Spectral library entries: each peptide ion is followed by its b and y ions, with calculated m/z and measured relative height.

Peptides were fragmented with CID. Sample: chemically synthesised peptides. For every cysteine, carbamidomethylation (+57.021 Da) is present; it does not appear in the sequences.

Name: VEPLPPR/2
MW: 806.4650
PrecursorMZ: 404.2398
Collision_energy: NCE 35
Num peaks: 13
175.119 4 y1
229.118 16 b2
272.172 1 y2
290.184 100 y5^2
326.171 5 b3
354.706 1 y6^2
369.224 6 y3
439.255 2 b4
482.309 1 y4
536.308 1 b5
579.361 37 y5
633.361 2 b6
708.404 1 y6

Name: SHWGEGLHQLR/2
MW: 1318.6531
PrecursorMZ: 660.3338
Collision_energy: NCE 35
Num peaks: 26
225.098 33 b2
288.203 11 y2
299.124 1 b5^2
327.635 1 b6^2
362.217 1 y6^2
384.177 1 b7^2
411.178 33 b3
416.262 11 y3
426.738 1 y7^2
455.249 1 y8^2
468.199 6 b4
548.288 39 y9^2
553.320 29 y4
573.278 3 b10^2
597.242 18 b5
616.818 25 y10^2
654.263 3 b6
666.405 3 y5
723.426 35 y6
767.347 16 b7
852.469 11 y7
904.406 12 b8
909.490 83 y8
1032.465 5 b9
1095.569 100 y9
1145.549 8 b10

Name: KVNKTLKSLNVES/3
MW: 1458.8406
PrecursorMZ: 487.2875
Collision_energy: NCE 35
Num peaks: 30
228.171 1 b2
235.092 4 y2
286.182 1 b5^2
334.161 2 y3
342.214 1 b3
342.724 3 b6^2
388.711 1 y7^2
406.771 4 b7^2
445.253 1 y8^2
448.204 3 y4
450.287 2 b8^2
470.309 7 b4
495.777 1 y9^2
506.829 7 b9^2
559.824 1 y10^2
561.288 1 y5
563.851 13 b10^2
571.356 2 b5
613.385 74 b11^2
616.846 1 y11^2
648.320 1 y6
666.380 5 y12^2
677.906 100 b12^2
684.440 1 b6
776.415 1 y7
812.535 1 b7
889.499 1 y8
899.567 1 b8
990.547 1 y9
1012.651 1 b9

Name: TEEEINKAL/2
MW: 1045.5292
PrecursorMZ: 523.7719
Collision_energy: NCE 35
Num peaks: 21
203.139 30 y2
223.142 1 y4^2
231.098 38 b2
279.684 1 y5^2
331.234 9 y3
344.205 1 y6^2
360.140 13 b3
408.727 4 y7^2
422.706 13 b7^2
445.277 35 y4
458.225 100 b8^2
473.248 2 y8^2
489.183 15 b4
558.361 19 y5
602.267 16 b5
687.404 19 y6
716.310 9 b6
816.446 72 y7
844.405 38 b7
915.442 73 b8
945.489 1 y8

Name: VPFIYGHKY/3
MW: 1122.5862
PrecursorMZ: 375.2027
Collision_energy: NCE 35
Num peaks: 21
182.081 1 y1
197.128 3 b2
224.121 1 y3^2
252.632 1 y4^2
310.176 2 y2
334.164 1 y5^2
344.197 1 b3
390.706 1 y6^2
407.716 1 b7^2
447.235 1 y3
457.281 1 b4
464.240 27 y7^2
471.763 1 b8^2
504.257 4 y4
512.766 100 y8^2
620.344 1 b5
667.320 2 y5
677.366 1 b6
780.404 1 y6
814.425 1 b7
927.472 1 y7

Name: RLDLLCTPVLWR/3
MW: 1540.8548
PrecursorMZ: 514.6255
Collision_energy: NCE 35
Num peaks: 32
175.119 2 y1
193.113 1 b3^2
237.645 1 y3^2
249.655 1 b4^2
270.192 1 b2
287.179 1 y4^2
306.197 10 b5^2
335.705 90 y5^2
361.198 9 y2
385.219 2 b3
386.213 54 b6^2
386.229 54 y6^2
436.737 98 b7^2
466.245 19 y7^2
474.282 15 y3
485.263 3 b8^2
498.303 12 b4
522.787 1 y8^2
534.797 11 b9^2
573.351 6 y4
579.329 1 y9^2
591.339 18 b10^2
611.388 24 b5
670.404 100 y5
684.379 8 b11^2
693.384 1 y11^2
771.418 35 b6
771.451 35 y6
872.466 36 b7
931.482 4 y7
1068.587 1 b9
1181.671 1 b10

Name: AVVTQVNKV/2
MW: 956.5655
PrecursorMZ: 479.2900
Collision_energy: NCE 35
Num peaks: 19
171.113 18 b2
230.150 1 y4^2
246.181 8 y2
270.181 20 b3
294.179 1 y5^2
344.703 1 y6^2
360.224 11 y3
371.229 9 b4
394.237 22 y7^2
420.751 100 b8^2
459.293 12 y4
499.287 15 b5
587.351 7 y5
598.356 17 b6
688.399 43 y6
712.399 16 b7
787.467 34 y7
840.494 29 b8
886.536 1 y8

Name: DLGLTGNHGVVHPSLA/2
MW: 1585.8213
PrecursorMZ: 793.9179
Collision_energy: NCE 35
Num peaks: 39
229.118 1 b2
286.140 6 b3
290.171 1 y3
387.224 45 y4
390.224 1 y8^2
399.224 4 b4
433.212 1 b9^2
500.271 4 b5
515.775 1 y10^2
524.283 13 y5
532.280 1 b11^2
544.286 2 y11^2
557.293 2 b6
594.810 14 y12^2
600.810 16 b12^2
623.351 9 y6
649.336 6 b13^2
651.352 5 y13^2
671.336 6 b7
679.862 25 y14^2
692.852 28 b14^2
722.420 10 y7
736.404 32 y15^2
749.394 54 b15^2
779.441 21 y8
808.395 9 b8
865.416 6 b9
916.500 12 y9
964.485 16 b10
1030.543 6 y10
1063.553 40 b11
1087.564 16 y11
1188.612 19 y12
1200.612 100 b12
1297.665 1 b13
1301.696 1 y13
1358.718 2 y14
1384.697 1 b14
1497.781 1 b15

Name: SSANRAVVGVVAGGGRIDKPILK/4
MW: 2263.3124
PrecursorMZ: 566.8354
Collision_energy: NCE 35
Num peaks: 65
175.071 1 b2
187.144 1 y3^2
200.148 1 y5^3
238.490 1 y6^3
246.108 1 b3
260.197 1 y2
276.185 1 y7^3
294.148 1 b6^2
299.718 1 y5^2
328.218 1 y8^3
343.683 7 b7^2
347.226 1 y9^3
357.231 1 y6^2
360.151 1 b4
366.233 1 y10^3
373.281 1 y3
385.240 1 y11^3
393.217 8 b8^2
408.919 4 y12^3
413.773 2 y7^2
421.728 22 b9^2
470.334 3 y4
471.262 66 b10^2
474.965 8 y14^3
480.267 2 b16^3
491.824 1 y8^2
493.972 21 y15^3
516.253 4 b5
520.796 55 b11^2
526.995 29 y16^3
548.846 19 y10^2
556.304 22 b18^3
556.315 22 b12^2
560.017 1 y17^3
577.356 100 y11^2
583.696 1 y18^3
584.825 4 b13^2
587.290 5 b6
598.429 8 y5
612.875 98 y12^2
613.336 84 b14^2
631.354 2 b20^3
635.730 2 y19^3
662.409 71 y13^2
673.744 5 y20^3
686.358 24 b7
697.423 13 y21^3
706.743 5 b22^3
711.943 25 y14^2
713.456 9 y6
726.434 6 y22^3
740.454 88 y15^2
776.439 2 b17^2
785.426 16 b8
789.988 35 y16^2
826.540 1 y7
833.953 3 b18^2
839.522 2 y17^2
842.448 19 b9
941.516 21 b10
946.527 1 b20^2
982.641 1 y8
1040.585 1 b11
1045.631 1 y21^2
1111.622 1 b12

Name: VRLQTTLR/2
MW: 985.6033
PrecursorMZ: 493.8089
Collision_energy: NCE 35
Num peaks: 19
175.119 46 y1
249.163 4 b4^2
256.177 16 b2
288.203 6 y2
299.687 2 b5^2
350.211 2 b6^2
366.224 3 y6^2
369.261 4 b3
389.251 9 y3
406.753 3 b7^2
444.275 6 y7^2
490.298 6 y4
497.319 6 b4
598.367 11 b5
618.357 25 y5
699.415 25 b6
731.441 100 y6
812.499 71 b7
887.542 1 y7

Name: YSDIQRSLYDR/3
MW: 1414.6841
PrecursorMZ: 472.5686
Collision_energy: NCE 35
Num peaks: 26
175.119 3 y1
227.108 1 y3^2
251.103 9 b2
283.650 1 y4^2
290.146 1 y2
327.166 1 y5^2
366.130 3 b3
382.190 2 b6^2
405.217 6 y6^2
425.706 1 b7^2
453.209 14 y3
469.246 1 y7^2
479.214 1 b4
482.248 3 b8^2
525.788 9 y8^2
563.780 1 b9^2
566.293 2 y4
583.302 100 y9^2
607.272 1 b5
621.293 1 b10^2
626.818 64 y10^2
653.325 2 y5
763.373 2 b6
850.405 1 b7
963.489 1 b8
1126.553 1 b9